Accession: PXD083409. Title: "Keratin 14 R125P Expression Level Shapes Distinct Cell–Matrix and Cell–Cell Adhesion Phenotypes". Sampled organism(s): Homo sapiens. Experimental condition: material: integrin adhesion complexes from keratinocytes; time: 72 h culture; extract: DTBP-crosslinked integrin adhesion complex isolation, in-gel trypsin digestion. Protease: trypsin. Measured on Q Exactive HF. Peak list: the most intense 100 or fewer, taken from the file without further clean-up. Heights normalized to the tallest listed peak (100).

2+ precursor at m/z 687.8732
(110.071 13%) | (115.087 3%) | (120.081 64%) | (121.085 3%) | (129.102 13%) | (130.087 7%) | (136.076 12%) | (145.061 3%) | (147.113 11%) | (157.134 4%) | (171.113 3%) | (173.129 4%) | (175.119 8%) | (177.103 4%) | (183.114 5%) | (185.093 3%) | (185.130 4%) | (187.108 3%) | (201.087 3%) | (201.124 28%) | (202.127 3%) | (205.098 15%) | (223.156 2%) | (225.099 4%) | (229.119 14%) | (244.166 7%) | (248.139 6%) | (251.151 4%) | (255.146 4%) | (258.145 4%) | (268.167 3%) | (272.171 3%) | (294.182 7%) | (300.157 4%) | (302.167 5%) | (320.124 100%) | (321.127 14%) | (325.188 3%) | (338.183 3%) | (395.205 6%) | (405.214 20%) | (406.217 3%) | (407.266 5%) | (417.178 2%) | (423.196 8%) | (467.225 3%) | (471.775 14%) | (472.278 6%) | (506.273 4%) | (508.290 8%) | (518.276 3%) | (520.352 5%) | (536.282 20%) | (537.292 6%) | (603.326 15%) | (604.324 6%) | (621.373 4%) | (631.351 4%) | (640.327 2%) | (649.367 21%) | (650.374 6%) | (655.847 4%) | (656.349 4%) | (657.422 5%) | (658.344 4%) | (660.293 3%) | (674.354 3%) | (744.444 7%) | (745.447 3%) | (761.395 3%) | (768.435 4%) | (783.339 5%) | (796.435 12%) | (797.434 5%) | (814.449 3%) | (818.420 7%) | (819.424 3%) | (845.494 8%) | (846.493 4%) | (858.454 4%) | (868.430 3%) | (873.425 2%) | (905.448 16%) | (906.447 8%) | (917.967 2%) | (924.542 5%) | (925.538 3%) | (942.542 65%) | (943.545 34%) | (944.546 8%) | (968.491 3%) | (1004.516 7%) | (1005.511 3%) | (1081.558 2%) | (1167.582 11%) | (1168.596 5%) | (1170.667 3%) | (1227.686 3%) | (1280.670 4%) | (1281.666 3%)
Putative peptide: FGDIPTSHLLFK 99%
PTMs: none
Bond coverage: 10 of 11
Protein: Laminin subunit alpha-3 (LAMA3, Q16787)
Protein positions: 2989-3000
Organism: Homo sapiens
Neutral mass: 1373.732 Da
Marked peaks: 320.124 -> b3; 942.542 -> y8; 120.081 -> imm. F; 943.545 -> y8 M+1; 201.124 -> int. DI-CO; 649.367 -> int. PTSHLL; 536.282 -> int. PTSHL; 205.098 -> b2; 229.119 -> int. DI; 471.775 -> y8²⁺; 321.127 -> b3 M+1; 129.102 -> y1-H2O; 110.071 -> imm. H; 147.113 -> y1; 944.546 -> y8 M+2; 845.494 -> y7; 744.444 -> y6; 294.182 -> y2; 130.087 -> y1-NH3; 472.278 -> y8²⁺ M+1; 650.374 -> int. PTSHLL M+1; 924.542 -> y8-H2O; 520.352 -> y4; 407.266 -> y3; 177.103 -> a2; 846.493 -> y7 M+1; 251.151 -> int. HL; 225.099 -> int. SH; 338.183 -> int. SHL; 121.085 -> imm. F M+1; 745.447 -> y6 M+1; 968.491 -> b9; 925.538 -> y8-H2O M+1; 1227.686 -> y11; 202.127 -> int. DI-CO M+1; 1170.667 -> y10; 1081.558 -> b10; 223.156 -> int. HL-CO